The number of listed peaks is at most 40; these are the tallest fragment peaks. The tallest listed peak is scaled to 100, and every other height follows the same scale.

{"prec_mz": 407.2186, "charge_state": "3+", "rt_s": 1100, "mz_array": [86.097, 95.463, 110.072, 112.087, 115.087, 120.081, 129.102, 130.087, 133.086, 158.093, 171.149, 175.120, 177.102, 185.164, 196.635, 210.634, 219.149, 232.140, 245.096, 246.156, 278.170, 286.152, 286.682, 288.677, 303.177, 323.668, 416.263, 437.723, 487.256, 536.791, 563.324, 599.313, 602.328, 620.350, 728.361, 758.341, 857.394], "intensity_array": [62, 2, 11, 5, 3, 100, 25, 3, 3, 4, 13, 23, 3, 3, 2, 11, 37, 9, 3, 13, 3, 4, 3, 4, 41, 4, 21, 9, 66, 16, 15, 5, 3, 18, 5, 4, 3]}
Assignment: FVVVERDEAR [very high]
Modified residues: none; Formula: C53H86N16O17; Intensity explained: 51%; Bond coverage: 6 of 9; Protein match: Potassium channel protein (CCNA_01688, A0A0H3CA15); Species: Caulobacter vibrioides; Order not shown by the fragments: V4-E5, R6-E8
Ions assigned:
112.087 → immonium R-NH3
120.081 → immonium F
158.093 → y1-NH3
175.120 → y1
219.149 → a2
246.156 → y2
286.152 → int ER
323.668 → y5++
437.723 → y7++
487.256 → y8++
536.791 → y9++
758.341 → y6-NH3

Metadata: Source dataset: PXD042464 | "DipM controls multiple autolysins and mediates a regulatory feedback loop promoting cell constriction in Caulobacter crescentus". The sample was prepared from Caulobacter vibrioides. Experimental condition: strain: NA1000 derivative; material: cells; extract: anti-FLAG co-immunoprecipitation after formaldehyde crosslinking. Proteolysis was carried out with trypsin. For these measurements the instrument was Q Exactive Plus and fragmentation was done by HCD.